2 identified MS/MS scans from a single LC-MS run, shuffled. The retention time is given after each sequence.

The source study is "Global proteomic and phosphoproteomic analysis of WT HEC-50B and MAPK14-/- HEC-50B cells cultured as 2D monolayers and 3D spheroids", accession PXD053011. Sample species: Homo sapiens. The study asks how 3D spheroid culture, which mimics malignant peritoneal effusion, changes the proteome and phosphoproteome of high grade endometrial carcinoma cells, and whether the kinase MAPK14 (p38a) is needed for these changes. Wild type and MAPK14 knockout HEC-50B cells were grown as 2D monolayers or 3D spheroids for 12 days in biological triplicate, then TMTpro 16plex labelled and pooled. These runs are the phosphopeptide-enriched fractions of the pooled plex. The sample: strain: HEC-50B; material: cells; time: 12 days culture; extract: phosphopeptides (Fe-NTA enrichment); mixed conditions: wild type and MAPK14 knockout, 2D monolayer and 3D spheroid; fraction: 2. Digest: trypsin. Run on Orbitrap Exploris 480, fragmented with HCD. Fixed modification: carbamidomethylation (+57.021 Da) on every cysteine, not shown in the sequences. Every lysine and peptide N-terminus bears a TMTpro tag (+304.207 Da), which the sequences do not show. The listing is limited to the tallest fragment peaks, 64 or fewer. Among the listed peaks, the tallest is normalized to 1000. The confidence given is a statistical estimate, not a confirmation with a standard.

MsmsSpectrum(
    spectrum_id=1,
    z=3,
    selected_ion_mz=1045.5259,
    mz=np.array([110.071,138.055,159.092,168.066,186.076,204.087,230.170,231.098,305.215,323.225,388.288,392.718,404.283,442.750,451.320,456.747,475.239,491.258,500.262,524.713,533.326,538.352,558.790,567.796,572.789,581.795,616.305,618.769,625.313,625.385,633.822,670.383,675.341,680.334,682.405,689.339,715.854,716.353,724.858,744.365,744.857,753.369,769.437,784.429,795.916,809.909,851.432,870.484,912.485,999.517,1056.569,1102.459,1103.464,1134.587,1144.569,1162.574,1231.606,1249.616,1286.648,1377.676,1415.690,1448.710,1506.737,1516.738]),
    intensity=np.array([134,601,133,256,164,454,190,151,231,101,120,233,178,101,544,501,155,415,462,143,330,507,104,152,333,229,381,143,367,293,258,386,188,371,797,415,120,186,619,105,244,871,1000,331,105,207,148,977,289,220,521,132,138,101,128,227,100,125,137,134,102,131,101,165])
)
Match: VEHNQSYSQAGITETEWTSGSSK, secure, 99%
Peak annotations:
imm H	110.071
imm W	159.092
internal TE	231.098
cleaved tag	305.215
b4(2+)	392.718
b1	404.283
y1	451.320
b5(2+)	456.747
b6-18(2+)	491.258
b6(2+)	500.262
b2	533.326
y2	538.352
b7-18(2+)	572.789
b7(2+)	581.795
b8-18(2+)	616.305
b8(2+)	625.313
y3	625.385
b3	670.383
b9-18(2+)	680.334
y4	682.405
b9(2+)	689.339
b10-18(2+)	715.854
b10-18(2+) isotope	716.353
b10(2+)	724.858
b11-18(2+)	744.365
b11-17(2+)	744.857
b11(2+)	753.369
y5	769.437
b4	784.429
b12(2+)	809.909
b13-18(2+)	851.432
y6	870.484
b5	912.485
b6	999.517
y7	1056.569
a7	1134.587
b7-18	1144.569
b7	1162.574
b8-18	1231.606
b8	1249.616
y9	1286.648
b9	1377.676
y10	1415.690
b10	1448.710
y11	1516.738
Retention time: 49.6 min

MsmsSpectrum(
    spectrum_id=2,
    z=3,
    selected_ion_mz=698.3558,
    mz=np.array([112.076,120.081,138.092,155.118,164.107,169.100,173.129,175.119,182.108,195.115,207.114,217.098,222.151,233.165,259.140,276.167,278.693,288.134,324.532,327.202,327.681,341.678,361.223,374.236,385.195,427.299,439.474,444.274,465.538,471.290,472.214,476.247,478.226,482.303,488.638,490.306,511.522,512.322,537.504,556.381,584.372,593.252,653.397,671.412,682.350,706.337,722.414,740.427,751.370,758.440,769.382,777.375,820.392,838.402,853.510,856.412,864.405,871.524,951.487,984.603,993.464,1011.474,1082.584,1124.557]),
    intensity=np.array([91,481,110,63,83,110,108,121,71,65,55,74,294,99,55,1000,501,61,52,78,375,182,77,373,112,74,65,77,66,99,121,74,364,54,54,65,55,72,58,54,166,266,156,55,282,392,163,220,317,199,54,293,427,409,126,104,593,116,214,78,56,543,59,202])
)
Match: S(ph)PLSSILFSALDSDTR, secure, 99%
Peak annotations:
imm F	120.081
y1	175.119
y2-17	259.140
y2	276.167
b2-98	471.290
b1	472.214
y4	478.226
b3-98	584.372
y5	593.252
b4-98	671.412
b3	682.350
y6	706.337
b4-18	751.370
b5-98	758.440
b4	769.382
y7	777.375
b5-18	838.402
b5	856.412
y8	864.405
b6-98	871.524
b6-18	951.487
b7-98	984.603
y9-18	993.464
y9	1011.474
b7	1082.584
y10	1124.557
Retention time: 88.7 min